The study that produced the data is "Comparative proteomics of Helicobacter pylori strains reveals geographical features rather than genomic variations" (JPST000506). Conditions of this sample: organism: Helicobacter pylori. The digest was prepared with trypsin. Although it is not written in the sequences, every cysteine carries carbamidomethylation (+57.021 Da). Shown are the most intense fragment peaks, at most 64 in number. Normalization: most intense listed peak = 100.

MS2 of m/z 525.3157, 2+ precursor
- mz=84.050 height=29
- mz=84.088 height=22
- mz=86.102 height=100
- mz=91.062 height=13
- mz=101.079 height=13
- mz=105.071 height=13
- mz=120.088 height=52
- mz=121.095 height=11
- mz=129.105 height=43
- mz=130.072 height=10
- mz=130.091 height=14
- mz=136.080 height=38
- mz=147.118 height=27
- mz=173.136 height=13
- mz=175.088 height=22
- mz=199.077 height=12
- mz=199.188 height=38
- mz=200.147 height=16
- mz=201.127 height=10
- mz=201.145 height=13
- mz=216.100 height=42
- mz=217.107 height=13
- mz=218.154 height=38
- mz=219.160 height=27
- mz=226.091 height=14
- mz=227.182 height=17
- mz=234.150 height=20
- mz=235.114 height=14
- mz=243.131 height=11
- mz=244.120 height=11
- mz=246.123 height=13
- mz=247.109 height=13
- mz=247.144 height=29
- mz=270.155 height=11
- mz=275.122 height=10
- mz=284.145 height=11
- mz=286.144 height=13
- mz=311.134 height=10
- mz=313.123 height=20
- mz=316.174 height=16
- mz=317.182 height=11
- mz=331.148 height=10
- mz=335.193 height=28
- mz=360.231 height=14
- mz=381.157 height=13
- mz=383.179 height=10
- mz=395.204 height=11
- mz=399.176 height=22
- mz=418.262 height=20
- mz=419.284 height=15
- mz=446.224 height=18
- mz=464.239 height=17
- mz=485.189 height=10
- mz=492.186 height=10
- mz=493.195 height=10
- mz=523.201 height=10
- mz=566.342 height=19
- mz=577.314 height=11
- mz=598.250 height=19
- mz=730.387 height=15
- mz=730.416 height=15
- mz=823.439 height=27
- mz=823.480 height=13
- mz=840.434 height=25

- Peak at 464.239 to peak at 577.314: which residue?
  The residue matching the gap of 113.075 is leucine or isoleucine (L/I), residue mass 113.084.

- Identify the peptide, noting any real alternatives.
  ILFVLETSK
Confidence: 99%
Could also be: none found

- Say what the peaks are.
  y1-18 129.105
y1-17 130.091
y1 147.118
a2 199.188
b2 227.182
y2 234.150
y3-18 317.182
y3 335.193
y4-18 446.224
y4 464.239
y5 577.314
y7 823.439

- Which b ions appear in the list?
  b2.

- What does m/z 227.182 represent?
  It is b2 at m/z 227.182: the first 2 residues (IL), charge 1+.

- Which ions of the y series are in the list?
  y1, y2, y3, y4, y5 and y7.